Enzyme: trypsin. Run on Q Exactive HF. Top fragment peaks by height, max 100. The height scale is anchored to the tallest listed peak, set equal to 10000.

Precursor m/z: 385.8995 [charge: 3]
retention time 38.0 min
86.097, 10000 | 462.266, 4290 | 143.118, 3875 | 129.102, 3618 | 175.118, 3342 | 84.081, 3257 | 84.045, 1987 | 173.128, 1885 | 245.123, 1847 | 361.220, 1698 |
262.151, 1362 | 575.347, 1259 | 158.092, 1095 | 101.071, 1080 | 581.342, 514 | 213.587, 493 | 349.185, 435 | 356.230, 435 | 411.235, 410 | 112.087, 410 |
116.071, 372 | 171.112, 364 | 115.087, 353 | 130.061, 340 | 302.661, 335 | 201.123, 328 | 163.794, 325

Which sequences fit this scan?
GLKGPQITVSR 0.99

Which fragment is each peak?
m/z 84.05: imm Q-NH3
m/z 84.08: imm K-NH3
m/z 86.10: imm L/I
m/z 101.07: imm Q
m/z 112.09: imm R-NH3
m/z 143.12: a2
m/z 158.09: y1-NH3
m/z 171.11: b2
m/z 173.13: int TV-CO
m/z 175.12: y1
m/z 201.12: int TV
m/z 245.12: y2-NH3
m/z 262.15: y2
m/z 356.23: b4
m/z 361.22: y3
m/z 411.24: int KGPQ
m/z 462.27: y4
m/z 575.35: y5
m/z 581.34: b6

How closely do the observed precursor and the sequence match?
With a calculated m/z of 385.8997, the error comes to -0.4 ppm.

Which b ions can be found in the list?
b2, b4 and b6.